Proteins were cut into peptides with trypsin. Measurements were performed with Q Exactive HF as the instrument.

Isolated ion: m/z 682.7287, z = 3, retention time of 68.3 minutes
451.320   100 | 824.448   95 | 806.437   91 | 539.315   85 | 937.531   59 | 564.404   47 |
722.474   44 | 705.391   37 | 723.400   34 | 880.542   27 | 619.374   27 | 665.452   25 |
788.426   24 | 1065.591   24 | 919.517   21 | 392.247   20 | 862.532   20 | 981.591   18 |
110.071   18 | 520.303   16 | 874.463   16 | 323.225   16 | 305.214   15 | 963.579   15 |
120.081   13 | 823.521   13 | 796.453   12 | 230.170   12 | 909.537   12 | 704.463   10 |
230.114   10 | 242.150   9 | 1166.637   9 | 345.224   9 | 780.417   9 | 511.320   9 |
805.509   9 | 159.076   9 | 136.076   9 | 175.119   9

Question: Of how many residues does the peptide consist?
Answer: 14 residues.

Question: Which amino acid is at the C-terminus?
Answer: Lysine, written K.

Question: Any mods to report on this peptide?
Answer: Yes. Modification list: a TMTpro tag on the N-terminus and a TMTpro tag on K14.

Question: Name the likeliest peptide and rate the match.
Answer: (tmtpro)-SFPSTLQTGTGTLK(tmtpro)
Assignment confidence: very high, 99%
Alternatives: none

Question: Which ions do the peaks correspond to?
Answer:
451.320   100 y1 | 824.448   95 b5 | 806.437   91 b5-H2O | 539.315   85 b2 | 937.531   59 b6 | 564.404   47 y2 |
722.474   44 y4 | 705.391   37 b4-H2O | 723.400   34 b4 | 880.542   27 y6 | 619.374   27 ? | 665.452   25 y3 |
788.426   24 ? | 1065.591   24 b7 | 919.517   21 b6-H2O | 392.247   20 b1 | 862.532   20 y6-H2O | 981.591   18 y7 |
110.071   18 ? | 520.303   16 ? | 874.463   16 ? | 323.225   16 ? | 305.214   15 whole tag | 963.579   15 y7-H2O |
120.081   13 Imm-F | 823.521   13 y5 | 796.453   12 a5 | 230.170   12 ? | 909.537   12 a6 | 704.463   10 y4-H2O |
230.114   10 QT internal | 242.150   9 LQ internal | 1166.637   9 b8 | 345.224   9 ? | 780.417   9 ? | 511.320   9 a2 |
805.509   9 y5-H2O | 159.076   9 TG internal | 136.076   9 ? | 175.119   9 ?

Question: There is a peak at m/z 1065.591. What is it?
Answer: It is b7 at m/z 1065.591: the first 7 residues (SFPSTLQ), charge 1+.